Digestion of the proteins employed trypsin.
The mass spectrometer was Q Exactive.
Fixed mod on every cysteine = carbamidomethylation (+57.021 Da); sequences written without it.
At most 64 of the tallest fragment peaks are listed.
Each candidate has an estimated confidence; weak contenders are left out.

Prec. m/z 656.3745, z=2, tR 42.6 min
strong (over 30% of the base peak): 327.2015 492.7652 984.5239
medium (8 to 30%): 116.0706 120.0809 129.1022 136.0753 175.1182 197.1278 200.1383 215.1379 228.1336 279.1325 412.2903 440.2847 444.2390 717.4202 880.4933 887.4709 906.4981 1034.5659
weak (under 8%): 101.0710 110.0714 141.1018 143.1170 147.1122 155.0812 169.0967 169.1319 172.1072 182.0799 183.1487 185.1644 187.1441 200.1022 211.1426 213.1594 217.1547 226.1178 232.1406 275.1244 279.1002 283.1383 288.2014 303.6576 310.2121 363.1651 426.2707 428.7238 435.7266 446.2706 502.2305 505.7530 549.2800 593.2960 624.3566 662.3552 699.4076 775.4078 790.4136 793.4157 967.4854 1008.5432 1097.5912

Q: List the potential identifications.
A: LTIPPQLGYGPR
Probability: 99%
Lower-ranked matches: n/a

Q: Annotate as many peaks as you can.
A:
| m/z | ion |
|---|---|
| 175.1182 | y1 |
| 549.2800 | y5 |
| 662.3552 | y6 |
| 790.4136 | y7 |
| 887.4709 | y8 |
| 444.2390 | y8^2+ |
| 984.5239 | y9 |
| 492.7652 | y9^2+ |
| 215.1379 | b2 |
| 435.7266 | y8-17^2+ |
| 197.1278 | b2-18 |
| 310.2121 | b3-18 |
| 187.1441 | a2 |
| 155.0812 | internal GP |
| 183.1487 | internal IP-28 |
| 211.1426 | internal IP |
| 226.1178 | internal PQ |
| 101.0710 | imm. Q |
| 136.0753 | imm. Y |